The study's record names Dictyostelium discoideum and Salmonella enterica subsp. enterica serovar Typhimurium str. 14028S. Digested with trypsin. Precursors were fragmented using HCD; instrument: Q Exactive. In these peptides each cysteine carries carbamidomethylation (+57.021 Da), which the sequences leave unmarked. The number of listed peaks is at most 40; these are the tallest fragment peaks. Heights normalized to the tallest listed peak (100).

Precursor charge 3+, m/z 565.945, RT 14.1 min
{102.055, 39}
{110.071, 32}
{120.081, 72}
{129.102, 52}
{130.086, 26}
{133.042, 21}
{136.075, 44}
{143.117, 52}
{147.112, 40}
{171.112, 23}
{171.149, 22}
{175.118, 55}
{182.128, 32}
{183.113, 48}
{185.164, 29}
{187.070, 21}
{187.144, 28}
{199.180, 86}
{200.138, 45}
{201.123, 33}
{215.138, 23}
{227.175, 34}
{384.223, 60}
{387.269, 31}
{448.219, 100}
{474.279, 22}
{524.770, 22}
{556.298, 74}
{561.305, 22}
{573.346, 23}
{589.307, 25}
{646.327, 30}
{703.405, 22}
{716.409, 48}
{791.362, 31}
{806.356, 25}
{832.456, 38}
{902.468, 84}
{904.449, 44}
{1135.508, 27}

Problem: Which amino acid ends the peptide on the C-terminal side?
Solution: Residue: lysine (K).

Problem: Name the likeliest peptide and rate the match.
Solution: RFGLDGCESLIPGM[Oxidation]K [98%]

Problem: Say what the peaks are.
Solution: y4 448.219, Imm-F 120.081, y4-CH4SO 384.223, y1-H2O 129.102, y1 147.112, Imm-E 102.055, b6 646.327, b10 1135.508, y1-NH3 130.086, b5 589.307, b7 806.356, y5 561.305, b4 474.279, Imm-C(cam) 133.042